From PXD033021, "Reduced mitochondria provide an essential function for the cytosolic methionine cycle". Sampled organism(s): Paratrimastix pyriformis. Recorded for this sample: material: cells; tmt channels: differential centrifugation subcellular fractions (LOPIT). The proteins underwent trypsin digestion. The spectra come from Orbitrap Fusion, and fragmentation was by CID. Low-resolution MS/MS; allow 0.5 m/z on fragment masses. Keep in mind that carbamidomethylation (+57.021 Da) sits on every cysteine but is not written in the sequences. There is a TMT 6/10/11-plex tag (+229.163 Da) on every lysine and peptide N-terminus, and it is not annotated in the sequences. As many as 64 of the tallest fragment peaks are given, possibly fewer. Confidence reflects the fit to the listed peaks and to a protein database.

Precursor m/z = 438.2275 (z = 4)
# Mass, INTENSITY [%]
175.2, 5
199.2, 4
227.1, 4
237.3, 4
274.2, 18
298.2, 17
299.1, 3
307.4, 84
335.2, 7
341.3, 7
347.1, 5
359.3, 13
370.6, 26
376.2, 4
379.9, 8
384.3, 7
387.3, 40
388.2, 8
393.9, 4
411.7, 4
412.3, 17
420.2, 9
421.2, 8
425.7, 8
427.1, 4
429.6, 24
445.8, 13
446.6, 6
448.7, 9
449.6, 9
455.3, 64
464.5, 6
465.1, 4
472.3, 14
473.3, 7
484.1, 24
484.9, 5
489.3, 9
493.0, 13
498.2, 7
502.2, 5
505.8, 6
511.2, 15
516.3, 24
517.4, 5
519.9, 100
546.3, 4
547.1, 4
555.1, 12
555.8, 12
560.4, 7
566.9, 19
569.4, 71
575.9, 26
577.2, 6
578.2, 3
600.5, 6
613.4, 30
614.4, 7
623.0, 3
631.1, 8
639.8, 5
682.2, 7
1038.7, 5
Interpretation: none found
Measured neutral mass: 1748.881 Da